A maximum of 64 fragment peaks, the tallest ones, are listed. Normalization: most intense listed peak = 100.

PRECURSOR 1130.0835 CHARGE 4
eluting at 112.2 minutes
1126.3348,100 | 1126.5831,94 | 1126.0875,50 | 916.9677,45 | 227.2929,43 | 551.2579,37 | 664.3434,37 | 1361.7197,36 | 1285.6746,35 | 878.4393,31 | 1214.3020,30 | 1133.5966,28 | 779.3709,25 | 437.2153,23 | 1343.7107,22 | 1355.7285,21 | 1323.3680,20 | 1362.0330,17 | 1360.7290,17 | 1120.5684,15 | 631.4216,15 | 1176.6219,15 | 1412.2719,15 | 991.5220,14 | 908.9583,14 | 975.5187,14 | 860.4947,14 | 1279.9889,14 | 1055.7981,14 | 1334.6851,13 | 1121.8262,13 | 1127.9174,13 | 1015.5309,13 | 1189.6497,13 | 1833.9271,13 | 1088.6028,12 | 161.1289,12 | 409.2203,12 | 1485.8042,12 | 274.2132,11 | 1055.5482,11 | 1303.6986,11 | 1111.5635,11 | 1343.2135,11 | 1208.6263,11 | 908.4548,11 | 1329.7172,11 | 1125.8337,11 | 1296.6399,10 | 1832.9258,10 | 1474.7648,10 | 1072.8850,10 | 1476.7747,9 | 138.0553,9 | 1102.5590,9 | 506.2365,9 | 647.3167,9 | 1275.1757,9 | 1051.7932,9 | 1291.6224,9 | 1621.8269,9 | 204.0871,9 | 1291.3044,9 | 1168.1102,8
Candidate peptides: no reliable match

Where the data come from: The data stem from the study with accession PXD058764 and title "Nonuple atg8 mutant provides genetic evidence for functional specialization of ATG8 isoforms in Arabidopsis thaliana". Taxon: Arabidopsis thaliana. Sample conditions: strain: Col-0; material: seedlings, 7-day-old; extract: streptavidin pull-down of biotinylated proteins, on-bead trypsin digest. The protein sample was treated with trypsin for digestion. Peptides were fragmented with HCD and the spectra were recorded on Orbitrap Exploris 480.